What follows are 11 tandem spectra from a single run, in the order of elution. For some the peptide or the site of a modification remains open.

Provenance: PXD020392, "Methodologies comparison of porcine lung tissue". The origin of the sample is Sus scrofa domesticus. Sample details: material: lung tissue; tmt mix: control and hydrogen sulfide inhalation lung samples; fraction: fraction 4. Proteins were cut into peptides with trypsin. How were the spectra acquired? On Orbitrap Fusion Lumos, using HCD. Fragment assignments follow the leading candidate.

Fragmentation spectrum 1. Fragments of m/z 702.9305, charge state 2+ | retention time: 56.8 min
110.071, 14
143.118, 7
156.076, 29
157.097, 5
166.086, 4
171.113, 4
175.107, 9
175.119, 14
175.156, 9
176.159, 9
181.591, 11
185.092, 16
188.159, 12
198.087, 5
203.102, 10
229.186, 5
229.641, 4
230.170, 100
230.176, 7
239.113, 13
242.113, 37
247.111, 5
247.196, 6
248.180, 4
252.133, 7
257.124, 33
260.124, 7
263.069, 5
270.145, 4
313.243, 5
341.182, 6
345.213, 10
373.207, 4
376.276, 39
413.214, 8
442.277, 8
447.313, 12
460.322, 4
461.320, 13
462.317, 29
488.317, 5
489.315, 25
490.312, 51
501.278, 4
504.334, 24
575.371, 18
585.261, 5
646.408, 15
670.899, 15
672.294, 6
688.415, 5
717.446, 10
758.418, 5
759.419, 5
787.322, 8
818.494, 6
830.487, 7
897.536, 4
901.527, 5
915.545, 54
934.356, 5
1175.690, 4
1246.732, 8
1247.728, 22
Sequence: no confident match

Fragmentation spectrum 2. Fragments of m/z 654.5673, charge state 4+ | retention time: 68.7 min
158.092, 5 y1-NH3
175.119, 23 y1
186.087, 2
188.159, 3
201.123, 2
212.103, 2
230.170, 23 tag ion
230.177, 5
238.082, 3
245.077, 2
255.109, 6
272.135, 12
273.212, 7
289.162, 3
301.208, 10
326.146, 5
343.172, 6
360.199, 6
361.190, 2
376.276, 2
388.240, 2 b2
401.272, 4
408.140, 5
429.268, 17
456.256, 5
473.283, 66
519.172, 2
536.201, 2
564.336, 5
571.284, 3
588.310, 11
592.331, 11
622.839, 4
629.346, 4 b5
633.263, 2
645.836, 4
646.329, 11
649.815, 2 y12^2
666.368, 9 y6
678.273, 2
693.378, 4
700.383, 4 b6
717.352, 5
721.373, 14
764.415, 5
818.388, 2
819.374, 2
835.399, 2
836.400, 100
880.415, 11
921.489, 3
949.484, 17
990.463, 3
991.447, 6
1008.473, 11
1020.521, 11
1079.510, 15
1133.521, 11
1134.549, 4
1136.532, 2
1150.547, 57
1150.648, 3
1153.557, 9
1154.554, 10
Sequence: [TMT6plex]-GTPSGAESC[Carbamidomethyl]LGAPGPEHDPHGSLR (prob. 75%)
Apparently also in the isolation window: [TMT6plex]-AQYEDIANR [z=2] - y2 289.162, y3 360.199, b2 429.268, y4 473.283, y5 588.310, b3 592.331, y6 717.352, b4 721.373, b5 836.400, y7 880.415, b6 949.484, y8 1008.473, b7 1020.521

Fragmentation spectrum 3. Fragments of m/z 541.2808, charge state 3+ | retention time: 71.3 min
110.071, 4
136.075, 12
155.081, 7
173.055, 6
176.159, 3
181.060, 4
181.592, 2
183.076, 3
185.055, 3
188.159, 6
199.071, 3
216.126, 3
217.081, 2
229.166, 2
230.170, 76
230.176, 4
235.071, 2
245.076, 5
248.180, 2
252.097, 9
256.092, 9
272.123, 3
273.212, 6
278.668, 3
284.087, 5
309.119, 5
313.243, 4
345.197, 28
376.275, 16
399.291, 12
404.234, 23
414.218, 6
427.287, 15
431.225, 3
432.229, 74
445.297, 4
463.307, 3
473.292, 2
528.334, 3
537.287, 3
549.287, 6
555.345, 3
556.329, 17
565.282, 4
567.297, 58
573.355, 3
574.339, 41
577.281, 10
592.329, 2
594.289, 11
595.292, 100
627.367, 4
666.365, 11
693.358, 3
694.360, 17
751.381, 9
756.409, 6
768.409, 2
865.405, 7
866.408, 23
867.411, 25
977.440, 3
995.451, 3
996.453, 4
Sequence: no peptide assigned

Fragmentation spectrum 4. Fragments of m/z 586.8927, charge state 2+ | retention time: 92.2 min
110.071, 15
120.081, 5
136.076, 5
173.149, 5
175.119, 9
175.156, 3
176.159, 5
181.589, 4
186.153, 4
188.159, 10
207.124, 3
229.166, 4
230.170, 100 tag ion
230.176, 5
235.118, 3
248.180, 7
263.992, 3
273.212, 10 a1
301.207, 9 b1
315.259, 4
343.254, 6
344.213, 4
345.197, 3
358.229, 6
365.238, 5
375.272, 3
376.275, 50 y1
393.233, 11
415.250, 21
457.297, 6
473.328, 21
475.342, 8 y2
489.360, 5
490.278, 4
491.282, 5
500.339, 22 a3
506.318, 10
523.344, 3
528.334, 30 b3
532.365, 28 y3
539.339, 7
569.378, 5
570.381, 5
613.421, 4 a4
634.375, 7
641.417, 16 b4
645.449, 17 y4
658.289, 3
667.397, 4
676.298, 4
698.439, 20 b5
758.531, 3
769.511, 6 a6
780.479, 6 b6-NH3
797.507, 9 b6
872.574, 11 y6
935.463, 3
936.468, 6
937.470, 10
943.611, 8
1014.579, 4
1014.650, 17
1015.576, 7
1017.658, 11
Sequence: [TMT6plex]-AVQIGVK[TMT6plex] (prob. 60%)

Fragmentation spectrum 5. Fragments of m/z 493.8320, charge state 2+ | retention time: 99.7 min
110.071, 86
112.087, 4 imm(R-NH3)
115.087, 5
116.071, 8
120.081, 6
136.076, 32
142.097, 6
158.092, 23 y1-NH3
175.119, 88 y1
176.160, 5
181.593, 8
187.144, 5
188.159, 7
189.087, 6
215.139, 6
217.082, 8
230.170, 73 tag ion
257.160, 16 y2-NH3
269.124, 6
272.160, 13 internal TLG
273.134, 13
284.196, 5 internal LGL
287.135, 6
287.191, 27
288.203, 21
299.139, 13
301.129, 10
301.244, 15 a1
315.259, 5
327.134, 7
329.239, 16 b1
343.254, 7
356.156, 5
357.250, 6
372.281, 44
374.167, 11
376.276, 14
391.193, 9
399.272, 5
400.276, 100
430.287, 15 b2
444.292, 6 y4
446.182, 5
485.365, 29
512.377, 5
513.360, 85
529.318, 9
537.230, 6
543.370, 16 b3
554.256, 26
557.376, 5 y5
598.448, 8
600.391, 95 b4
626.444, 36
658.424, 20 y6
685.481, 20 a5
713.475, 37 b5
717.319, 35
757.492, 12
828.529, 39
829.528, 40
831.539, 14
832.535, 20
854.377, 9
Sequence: [TMT6plex]-VTLGLVR (prob. 90%)
Residues whose order the peaks leave open: none
Apparently also in the isolation window: [TMT6plex]-GLILHYYSER [z=3] - y3 391.193, b2 400.276, b3 513.360, y4 554.256, b4 626.444, y5 717.319, y6 854.377

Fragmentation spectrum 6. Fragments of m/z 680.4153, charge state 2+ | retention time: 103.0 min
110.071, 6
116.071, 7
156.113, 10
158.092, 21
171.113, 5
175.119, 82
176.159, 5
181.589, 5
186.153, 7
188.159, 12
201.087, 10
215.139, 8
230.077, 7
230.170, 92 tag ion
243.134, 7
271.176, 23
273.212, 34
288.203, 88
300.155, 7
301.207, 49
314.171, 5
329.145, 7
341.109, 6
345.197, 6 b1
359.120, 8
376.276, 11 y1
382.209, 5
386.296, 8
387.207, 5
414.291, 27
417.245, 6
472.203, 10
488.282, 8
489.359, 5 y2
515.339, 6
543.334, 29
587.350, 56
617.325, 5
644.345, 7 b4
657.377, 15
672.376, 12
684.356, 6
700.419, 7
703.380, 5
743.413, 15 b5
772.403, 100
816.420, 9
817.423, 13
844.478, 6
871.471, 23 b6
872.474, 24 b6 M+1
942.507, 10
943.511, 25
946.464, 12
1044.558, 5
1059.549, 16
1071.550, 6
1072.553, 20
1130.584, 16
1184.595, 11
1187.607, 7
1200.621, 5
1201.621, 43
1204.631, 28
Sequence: [TMT6plex]-DIGEVQIK[TMT6plex] (prob. 75%)
Apparently also in the isolation window: [TMT6plex]-ALENDVAELR [z=2] - y1 175.119, y2 288.203, b2 414.291, y3 417.245, y4 488.282, b3 543.334, y5 587.350, b4 657.377, b5 772.403, y7 816.420, b7 942.507, b8 1071.550

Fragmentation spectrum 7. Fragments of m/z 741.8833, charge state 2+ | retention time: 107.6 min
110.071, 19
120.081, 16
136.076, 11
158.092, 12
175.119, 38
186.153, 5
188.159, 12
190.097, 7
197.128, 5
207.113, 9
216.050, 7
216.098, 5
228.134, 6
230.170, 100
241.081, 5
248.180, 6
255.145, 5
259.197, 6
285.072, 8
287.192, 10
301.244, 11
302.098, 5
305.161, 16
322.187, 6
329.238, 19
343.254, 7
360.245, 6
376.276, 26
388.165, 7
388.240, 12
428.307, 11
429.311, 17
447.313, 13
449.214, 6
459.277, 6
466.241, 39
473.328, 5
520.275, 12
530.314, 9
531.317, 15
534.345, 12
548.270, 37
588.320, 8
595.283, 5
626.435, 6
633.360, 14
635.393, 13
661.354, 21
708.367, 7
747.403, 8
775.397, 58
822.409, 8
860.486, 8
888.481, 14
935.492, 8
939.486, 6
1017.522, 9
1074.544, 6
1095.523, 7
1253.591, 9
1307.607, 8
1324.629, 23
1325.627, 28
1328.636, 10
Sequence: unidentified

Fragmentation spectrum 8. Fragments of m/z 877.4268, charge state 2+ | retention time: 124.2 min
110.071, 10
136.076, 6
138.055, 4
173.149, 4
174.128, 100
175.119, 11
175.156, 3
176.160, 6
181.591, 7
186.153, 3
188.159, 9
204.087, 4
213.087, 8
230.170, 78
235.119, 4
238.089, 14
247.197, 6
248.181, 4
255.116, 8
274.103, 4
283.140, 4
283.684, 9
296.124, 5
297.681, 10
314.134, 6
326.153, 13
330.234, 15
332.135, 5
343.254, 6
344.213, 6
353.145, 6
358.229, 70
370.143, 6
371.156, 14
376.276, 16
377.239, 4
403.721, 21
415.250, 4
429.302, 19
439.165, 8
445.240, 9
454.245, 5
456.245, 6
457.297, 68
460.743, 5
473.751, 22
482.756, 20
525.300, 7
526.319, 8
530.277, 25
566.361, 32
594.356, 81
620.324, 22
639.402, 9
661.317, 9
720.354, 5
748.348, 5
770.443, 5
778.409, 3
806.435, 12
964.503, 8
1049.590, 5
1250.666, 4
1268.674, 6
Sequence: not identified

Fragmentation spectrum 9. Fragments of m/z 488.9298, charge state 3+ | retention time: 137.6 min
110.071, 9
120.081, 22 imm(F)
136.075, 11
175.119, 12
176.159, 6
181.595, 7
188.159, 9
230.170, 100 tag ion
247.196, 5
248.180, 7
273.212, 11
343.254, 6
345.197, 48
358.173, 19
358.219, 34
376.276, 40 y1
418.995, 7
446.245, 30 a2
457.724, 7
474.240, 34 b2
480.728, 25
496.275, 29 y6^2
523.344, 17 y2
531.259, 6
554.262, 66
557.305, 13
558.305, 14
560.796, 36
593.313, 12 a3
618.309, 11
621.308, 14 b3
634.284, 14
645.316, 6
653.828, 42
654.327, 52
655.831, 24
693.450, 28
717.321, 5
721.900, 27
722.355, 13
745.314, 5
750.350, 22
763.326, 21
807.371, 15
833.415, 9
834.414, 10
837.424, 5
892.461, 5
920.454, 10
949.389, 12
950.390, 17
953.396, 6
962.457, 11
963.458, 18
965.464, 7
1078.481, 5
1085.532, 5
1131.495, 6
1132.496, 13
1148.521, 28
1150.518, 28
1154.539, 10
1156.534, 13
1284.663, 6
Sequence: [TMT6plex]-EDFFSSFK[TMT6plex] (prob. 35%)

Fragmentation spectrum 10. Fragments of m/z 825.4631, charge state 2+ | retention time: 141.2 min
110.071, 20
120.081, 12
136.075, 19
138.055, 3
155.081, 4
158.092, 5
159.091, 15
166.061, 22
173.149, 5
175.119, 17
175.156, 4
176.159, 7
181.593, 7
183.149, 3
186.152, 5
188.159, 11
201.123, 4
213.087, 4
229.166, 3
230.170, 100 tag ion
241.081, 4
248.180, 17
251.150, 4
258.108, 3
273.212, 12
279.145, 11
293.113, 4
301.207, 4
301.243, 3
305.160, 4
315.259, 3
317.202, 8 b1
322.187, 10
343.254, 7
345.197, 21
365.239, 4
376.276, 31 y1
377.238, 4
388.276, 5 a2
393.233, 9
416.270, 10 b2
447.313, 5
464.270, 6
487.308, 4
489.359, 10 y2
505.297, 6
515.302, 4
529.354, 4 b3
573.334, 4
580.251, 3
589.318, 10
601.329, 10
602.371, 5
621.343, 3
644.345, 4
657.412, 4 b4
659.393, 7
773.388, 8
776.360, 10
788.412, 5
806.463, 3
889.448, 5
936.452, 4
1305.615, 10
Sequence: [TMT6plex]-SVIQEMEDLK[TMT6plex] (prob. 70%)

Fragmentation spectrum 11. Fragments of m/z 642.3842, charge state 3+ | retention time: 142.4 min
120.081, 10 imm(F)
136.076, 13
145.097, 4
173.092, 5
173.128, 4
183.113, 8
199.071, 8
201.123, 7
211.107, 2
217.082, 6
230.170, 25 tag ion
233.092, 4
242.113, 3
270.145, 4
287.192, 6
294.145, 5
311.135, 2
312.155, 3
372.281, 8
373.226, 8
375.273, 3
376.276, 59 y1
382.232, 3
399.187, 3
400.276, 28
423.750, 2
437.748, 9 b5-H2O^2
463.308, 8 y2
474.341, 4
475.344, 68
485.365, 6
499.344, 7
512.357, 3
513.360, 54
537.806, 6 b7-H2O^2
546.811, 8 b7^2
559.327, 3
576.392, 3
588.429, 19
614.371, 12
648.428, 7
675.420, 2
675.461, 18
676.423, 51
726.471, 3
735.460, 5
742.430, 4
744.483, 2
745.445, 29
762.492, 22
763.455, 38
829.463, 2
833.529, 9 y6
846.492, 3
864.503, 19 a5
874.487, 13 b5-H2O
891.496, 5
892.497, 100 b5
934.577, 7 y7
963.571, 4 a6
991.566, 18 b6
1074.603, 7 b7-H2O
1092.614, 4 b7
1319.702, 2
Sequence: [TMT6plex]-LHHFQVTSILGSK[TMT6plex] (prob. 55%)